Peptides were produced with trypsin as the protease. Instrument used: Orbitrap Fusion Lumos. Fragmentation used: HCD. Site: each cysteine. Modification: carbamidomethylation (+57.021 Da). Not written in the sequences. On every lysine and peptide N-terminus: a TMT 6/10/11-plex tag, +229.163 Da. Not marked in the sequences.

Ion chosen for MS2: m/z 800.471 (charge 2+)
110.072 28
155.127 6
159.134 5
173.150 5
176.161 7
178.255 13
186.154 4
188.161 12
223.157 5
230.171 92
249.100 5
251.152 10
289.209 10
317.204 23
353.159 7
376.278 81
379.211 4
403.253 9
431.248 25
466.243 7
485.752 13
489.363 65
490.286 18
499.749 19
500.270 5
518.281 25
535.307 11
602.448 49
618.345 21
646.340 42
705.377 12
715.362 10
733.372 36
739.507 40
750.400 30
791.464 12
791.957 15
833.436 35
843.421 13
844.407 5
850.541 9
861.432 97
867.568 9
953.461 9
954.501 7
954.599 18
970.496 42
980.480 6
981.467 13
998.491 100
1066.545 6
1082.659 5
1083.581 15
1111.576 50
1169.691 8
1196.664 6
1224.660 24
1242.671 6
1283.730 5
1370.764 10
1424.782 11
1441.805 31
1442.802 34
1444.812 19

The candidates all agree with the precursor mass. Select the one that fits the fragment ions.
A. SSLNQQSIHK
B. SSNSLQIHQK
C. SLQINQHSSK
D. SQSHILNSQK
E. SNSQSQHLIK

E. The counts of b and y ions that match are 4 for A, 6 for B, 4 for C, 4 for D and 19 for E.

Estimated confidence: confident
Marked peaks:
ion	m/z
b7+	998.491
b6+	861.432
cleaved tag	230.171
y1+	376.278
y2+	489.363
b8+	1111.576
y3+	602.448
a7+	970.496
b4+	646.340
y4+	739.507
b5+	733.372
a6+	833.436
H immonium	110.072
b3+	518.281
b2+	431.248
b9+	1224.660
b1+	317.204
a4+	618.345
b7++	499.749
a3+	490.286
y6+	954.599
precursor-NH3++	791.957
a8+	1083.581
b6-H2O+	843.421
b7-NH3+	981.467
precursor-H2O++	791.464
a5+	705.377
a1+	289.209
b5-H2O+	715.362
internal-HL	251.152
y5-NH3+	850.541
y5+	867.568
a2+	403.253
y8+	1169.691
internal-SQH	353.159
internal-SQHL	466.243
a9+	1196.664
b7-H2O+	980.480
internal-HL-CO	223.157
y7+	1082.659
y9+	1283.730
b3-H2O+	500.270
b6-NH3+	844.407
internal-QHL	379.211